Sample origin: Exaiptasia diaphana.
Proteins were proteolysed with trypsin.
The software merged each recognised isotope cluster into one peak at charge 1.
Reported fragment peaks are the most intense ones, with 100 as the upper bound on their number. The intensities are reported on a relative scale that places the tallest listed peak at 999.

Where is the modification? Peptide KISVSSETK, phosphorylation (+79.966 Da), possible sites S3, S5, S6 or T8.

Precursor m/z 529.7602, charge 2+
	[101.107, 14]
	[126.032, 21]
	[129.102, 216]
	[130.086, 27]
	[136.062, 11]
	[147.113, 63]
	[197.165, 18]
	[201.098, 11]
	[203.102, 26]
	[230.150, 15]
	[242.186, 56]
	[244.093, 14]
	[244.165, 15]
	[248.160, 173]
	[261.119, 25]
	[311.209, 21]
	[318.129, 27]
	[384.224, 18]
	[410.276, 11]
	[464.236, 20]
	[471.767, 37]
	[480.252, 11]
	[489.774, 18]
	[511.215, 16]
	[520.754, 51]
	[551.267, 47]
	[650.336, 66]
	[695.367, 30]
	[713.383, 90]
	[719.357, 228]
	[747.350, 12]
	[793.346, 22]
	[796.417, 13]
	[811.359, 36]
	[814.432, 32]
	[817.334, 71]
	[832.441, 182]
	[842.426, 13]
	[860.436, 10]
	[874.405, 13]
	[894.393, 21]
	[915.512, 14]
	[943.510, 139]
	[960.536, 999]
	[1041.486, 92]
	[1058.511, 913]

What is seen for y5 at 551.267 and y6 at 650.336 fits S3 and does not fit S5. y4 at 464.236, y5 at 551.267 and y6 at 650.336: consistent with S3, not with S6. Ion(s) y2 at 248.160, y5 at 551.267 and y6 at 650.336: match for S3, no match for T8. The site is S3, and the peptide is written KIS[+79.9663]VSSETK.

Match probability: 99%
What each peak is: {"1058.511": "precursor", "719.357": "y7-H3PO4", "129.102": "y1-H2O", "832.441": "y8-H3PO4", "248.160": "y2", "713.383": "b7-H3PO4", "817.334": "y7", "650.336": "y6", "147.113": "y1", "242.186": "b2", "520.754": "precursor-H2O^2", "551.267": "y5", "811.359": "b7", "814.432": "b8-H3PO4", "318.129": "SET internal", "130.086": "y1-NH3", "793.346": "b7-H2O", "894.393": "b8-H2O", "311.209": "b3-H3PO4", "464.236": "y4", "230.150": "y2-H2O", "101.107": "a1", "410.276": "b4-H3PO4"}